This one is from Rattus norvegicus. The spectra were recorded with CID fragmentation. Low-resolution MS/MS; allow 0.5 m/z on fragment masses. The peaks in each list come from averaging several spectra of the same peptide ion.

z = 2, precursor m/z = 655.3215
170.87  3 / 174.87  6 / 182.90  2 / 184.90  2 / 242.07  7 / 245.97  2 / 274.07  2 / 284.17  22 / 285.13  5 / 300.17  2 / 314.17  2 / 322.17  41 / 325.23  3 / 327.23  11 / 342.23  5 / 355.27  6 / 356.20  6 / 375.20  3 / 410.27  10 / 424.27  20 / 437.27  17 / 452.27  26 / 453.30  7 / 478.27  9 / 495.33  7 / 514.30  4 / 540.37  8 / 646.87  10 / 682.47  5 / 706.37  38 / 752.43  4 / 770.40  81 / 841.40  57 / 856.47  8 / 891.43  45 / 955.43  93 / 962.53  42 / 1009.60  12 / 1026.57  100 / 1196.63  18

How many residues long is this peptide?
The peptide has 11 residues.

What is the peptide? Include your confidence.
LGIANAWM[Oxidation]DFR [firm]

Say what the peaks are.
322.17  y2
437.27  y3
770.40  y5
841.40  y6
955.43  y7
478.27  y7 2+
1026.57  y8
1196.63  y10
284.17  b3
355.27  b4
540.37  b6
752.43  y5-H2O
1009.60  y8-NH3
452.27  b5-NH3
856.47  b8-NH3
327.23  a4
453.30  b5-NH3 M+1

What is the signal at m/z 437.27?
m/z 437.27 represents y3, namely the last 3 residues (DFR), charge 1+.

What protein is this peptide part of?
Inter-alpha-trypsin inhibitor heavy chain H3 (Itih3, Q63416), residues 709 to 719.

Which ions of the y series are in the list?
y2, y3, y5, y6, y7, y8 and y10.

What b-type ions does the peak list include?
b3, b4 and b6.